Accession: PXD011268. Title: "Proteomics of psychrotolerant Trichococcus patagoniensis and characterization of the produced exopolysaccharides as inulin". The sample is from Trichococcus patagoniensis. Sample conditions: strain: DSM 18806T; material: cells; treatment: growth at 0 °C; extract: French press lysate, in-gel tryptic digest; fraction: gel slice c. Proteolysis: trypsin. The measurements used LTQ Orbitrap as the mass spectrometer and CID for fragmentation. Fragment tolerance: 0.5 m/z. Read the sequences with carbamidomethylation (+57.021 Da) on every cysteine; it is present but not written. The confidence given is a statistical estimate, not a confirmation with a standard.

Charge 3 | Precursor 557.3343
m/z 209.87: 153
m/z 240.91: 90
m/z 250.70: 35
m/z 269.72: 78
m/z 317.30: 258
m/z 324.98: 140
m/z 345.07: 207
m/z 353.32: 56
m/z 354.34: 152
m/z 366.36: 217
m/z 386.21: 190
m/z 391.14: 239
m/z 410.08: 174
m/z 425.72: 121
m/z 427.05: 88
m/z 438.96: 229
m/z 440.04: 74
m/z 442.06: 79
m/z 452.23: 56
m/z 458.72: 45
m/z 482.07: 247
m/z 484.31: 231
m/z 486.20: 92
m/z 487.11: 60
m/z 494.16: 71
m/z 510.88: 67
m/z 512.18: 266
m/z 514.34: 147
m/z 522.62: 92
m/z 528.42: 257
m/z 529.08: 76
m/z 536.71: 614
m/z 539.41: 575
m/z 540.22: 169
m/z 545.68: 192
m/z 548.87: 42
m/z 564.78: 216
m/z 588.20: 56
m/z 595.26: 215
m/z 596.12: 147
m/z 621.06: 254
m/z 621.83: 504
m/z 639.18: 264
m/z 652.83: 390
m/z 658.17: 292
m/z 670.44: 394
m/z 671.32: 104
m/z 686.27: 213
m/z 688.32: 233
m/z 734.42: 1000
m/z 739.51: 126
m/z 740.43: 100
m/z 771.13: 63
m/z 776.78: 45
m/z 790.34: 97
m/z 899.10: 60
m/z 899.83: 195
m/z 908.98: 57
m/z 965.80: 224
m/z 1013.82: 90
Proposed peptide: TTQVILKDIQQAALK (prob. 0.80)
Precursor neutral mass: 1668.981 Da
Annotation: {"y7 2+": 386.21, "y10 2+": 564.78, "y11 2+": 621.06, "y6": 658.17, "y12 2+ or b12 2+": 670.44, "y13 2+": 734.42}